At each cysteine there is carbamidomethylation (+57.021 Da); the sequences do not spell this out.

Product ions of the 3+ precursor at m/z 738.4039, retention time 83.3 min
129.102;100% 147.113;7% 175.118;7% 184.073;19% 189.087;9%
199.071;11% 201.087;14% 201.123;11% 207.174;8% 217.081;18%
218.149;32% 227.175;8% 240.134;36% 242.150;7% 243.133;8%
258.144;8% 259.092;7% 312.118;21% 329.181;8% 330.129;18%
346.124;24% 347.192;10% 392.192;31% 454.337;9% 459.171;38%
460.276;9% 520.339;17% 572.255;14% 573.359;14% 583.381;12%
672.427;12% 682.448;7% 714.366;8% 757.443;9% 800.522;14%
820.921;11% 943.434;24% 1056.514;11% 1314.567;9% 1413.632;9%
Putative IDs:
1. [+42.0106]-ASEELQKDLEEVKVLLEKA, 99%
Molecular formula: C97H165N23O35
Precursor mass error: +2.7 ppm
Source protein: Calcyclin-binding protein (CACYBP, Q9HB71)
Position in protein: 2-20
Measured neutral mass: 2212.190 Da
Residues the ladder does not order: A1-S2, K7-D8, E10-V12, K18-A19
Fragment matches: 189.09 [internal SE-CO]; 199.07 [internal SE-H2O]; 201.09 [b2]; 201.12 [y2-NH3]; 217.08 [internal SE]; 218.15 [y2]; 227.18 [internal LL]; 240.13 [internal EK-H2O]; 242.15 [internal LQ]; 243.13 [internal EL]; 258.14 [internal EK]; 259.09 [internal EE]; 312.12 [b3-H2O]; 329.18 [y3-H2O]; 330.13 [b3]; 346.12 [internal SEE]; 347.19 [y3]; 454.34 [internal KVLL]; 459.17 [b4]; 460.28 [y4]; 572.26 [b5]; 573.36 [y5]; 672.43 [y6]; 757.44 [y13++]; 800.52 [y7]; 820.92 [b14++]; 943.43 [b8]; 1056.51 [b9]

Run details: Species sampled: Homo sapiens. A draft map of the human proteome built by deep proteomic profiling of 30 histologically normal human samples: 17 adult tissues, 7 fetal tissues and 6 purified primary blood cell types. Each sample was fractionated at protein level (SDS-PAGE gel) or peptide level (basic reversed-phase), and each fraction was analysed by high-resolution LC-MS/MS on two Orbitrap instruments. Recorded for this sample: clinical group: histologically normal; time: fetal; material: liver; extract: basic reversed-phase peptide fractionation; method: basic reversed-phase fractionation, LTQ Orbitrap Elite; fraction: 07. Fragmentation used: HCD.